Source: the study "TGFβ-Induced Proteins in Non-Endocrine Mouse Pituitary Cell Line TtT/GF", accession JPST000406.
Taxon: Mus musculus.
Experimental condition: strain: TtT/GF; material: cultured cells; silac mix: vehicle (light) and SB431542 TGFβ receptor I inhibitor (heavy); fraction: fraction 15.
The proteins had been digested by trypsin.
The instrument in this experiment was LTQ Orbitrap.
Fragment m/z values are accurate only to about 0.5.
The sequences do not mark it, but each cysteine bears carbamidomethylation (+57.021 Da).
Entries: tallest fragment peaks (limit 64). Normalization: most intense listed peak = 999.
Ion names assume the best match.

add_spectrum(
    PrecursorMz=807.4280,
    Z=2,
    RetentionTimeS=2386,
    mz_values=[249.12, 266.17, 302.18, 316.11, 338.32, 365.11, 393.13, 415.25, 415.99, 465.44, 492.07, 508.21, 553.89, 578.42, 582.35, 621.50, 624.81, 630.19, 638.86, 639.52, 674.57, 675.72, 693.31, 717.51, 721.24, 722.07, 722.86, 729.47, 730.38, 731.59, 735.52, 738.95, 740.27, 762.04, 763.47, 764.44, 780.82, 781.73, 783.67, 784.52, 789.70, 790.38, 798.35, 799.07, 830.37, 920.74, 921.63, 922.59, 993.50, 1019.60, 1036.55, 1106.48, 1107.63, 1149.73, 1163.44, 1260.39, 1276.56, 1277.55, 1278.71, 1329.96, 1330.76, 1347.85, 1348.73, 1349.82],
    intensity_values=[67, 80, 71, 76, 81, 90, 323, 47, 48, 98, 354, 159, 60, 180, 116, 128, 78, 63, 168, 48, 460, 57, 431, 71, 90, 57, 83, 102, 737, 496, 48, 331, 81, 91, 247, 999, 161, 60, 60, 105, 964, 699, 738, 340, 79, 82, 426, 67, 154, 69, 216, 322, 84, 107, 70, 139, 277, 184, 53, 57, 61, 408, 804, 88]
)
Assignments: y3 +ANK(+6) 338.32, y5 +GL 508.21, y6 +L 621.50, y7 +Y 784.52, y7++ 393.13, y8 +H 921.63, y9 +D 1036.55, y10 +I 1149.73, y11++ +Q 639.52, y12 +A 1348.73, y13++ +Q 738.95, b2 +HQ 266.17, b4 +AQ 465.44, b5 +I 578.42, b6 +D 693.31, b7 +H 830.37, b8 +Y 993.50, b9 +L 1106.48, b9++ 553.89, b10 +G 1163.44, b10++ 582.35, b11 +L 1276.56, b11++ 638.86, b12 +A 1347.85, y9-NH3 1019.60, b12++ or y12++ 674.57, precursor-H2O++ 798.35, y8 isotope 922.59, b9 isotope 1107.63, y12 isotope 1349.82
Call: HQAQIDHYLGLANK(+6)
Confidence: near certain
Mods: a heavy SILAC label on K14
Calculated monoisotopic mass: 1612.8417 Da
Error: -0.2 ppm
Share of listed intensity explained: 49%
Cleavages seen: 12 of 13
Protein match: Reticulon-4 (Rtn4, Q99P72)
Residues: 1128-1141
Organism: Mus musculus
Precursor neutral mass: 1612.841 Da
Order taken from the database: N13-K14